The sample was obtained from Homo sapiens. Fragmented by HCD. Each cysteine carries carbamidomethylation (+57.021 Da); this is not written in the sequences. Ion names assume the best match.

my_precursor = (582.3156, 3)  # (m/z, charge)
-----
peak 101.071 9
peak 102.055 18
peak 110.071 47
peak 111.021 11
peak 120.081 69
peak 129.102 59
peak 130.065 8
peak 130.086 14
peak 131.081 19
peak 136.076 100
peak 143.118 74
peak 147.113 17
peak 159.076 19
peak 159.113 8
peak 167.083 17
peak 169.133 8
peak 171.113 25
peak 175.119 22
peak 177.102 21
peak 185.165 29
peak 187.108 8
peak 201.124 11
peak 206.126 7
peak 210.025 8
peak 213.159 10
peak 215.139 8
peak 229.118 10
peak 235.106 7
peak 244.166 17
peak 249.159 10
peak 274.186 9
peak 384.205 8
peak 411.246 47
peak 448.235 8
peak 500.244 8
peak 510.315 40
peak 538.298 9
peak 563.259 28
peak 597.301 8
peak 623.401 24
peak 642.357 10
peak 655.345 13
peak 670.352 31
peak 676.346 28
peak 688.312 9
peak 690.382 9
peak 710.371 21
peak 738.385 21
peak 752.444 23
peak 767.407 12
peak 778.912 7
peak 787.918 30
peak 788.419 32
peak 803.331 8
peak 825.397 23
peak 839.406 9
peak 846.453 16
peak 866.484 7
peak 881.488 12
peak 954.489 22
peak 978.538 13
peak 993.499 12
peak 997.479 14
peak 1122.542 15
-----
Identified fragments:
274.19,y2
411.25,y3
206.13,y3 2+
510.32,y4
623.40,y5
752.44,y6
881.49,y7
978.54,y8
538.30,y9 2+
738.39,y12 2+
787.92,y13 2+
171.11,b2
670.35,b6
767.41,b7
384.21,b7 2+
993.50,b9
1122.54,b10
778.91,y13-H2O 2+
846.45,b8-H2O
143.12,a2
642.36,a6
500.24,internal-VDRE
102.06,imm(E)
110.07,imm(H)
788.42,y13 2+ M+1
Possible sequences:
1) GLVDREPPEELVHRV (prob. 99%)
Mods: none | Theoretical neutral mass: 1743.9268 Da | Cleavages seen: 10 of 14